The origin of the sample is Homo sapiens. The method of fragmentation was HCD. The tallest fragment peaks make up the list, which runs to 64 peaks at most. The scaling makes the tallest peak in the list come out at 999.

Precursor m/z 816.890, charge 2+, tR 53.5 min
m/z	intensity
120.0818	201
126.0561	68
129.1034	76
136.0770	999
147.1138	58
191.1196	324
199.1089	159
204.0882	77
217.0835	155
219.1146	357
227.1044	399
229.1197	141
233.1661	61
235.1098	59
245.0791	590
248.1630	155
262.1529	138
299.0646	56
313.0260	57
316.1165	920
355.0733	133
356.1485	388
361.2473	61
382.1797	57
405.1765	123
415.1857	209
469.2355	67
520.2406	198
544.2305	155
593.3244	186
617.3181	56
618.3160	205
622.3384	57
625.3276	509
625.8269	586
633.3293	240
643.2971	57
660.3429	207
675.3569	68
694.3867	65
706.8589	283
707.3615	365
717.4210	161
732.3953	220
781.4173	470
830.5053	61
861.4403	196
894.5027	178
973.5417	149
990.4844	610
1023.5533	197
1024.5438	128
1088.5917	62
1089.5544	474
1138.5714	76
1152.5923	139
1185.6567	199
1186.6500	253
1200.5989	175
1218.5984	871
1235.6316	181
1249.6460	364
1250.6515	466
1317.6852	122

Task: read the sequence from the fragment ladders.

Precursor m/z 816.890 at 2+ works out to 1631.765 Da neutral mass.

The y-ion series, read from the C-terminus, with a start of 19.018 (water plus a proton):
y2 262.1529: +243.1351 = tentatively D + K, or R + S, order unknown
y4 520.2406: +258.0877 = tentatively E + E
y5 633.3293: +113.0887 = L/I
y6 732.3953: +99.0660 = V
y7 861.4403: +129.0450 = E
y8 990.4844: +129.0441 = E
y9 1089.5544: +99.0700 = V
y10 1218.5984: +129.0440 = E
From the last y ion to the intact peptide (MH+): 414.17 = unidentified residues

b-ion ladder, read starting at the N-terminus, from a single proton (1.007):
b2 245.0791: +244.0718 = tentatively D + E, or M(+15.99) + P, order unknown
b3 316.1165: +71.0374 = A
b4 415.1857: +99.0692 = V
b5 544.2305: +129.0448 = E
b6 643.2971: +99.0666 = V

What the steps support is [gap 244.0718]AVEVEEVL[gap 258.0877][gap 243.1351]; they leave the rest open. Read L as L or I.

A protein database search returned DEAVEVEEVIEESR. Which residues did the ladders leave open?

244.0718: DE, 244.070 by calculation
258.0877: EE, 258.085 by calculation
243.1351: SR, 243.133 by calculation
Calculated mass 1631.753 Da; observed 1631.765 Da.

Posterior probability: 99%
Annotation:
m/z 217.0835: a2
m/z 245.0791: b2
m/z 262.1529: y2
m/z 316.1165: b3
m/z 415.1857: b4
m/z 520.2406: y4
m/z 544.2305: b5
m/z 633.3293: y5
m/z 643.2971: b6
m/z 732.3953: y6
m/z 861.4403: y7
m/z 990.4844: y8
m/z 1089.5544: y9
m/z 1218.5984: y10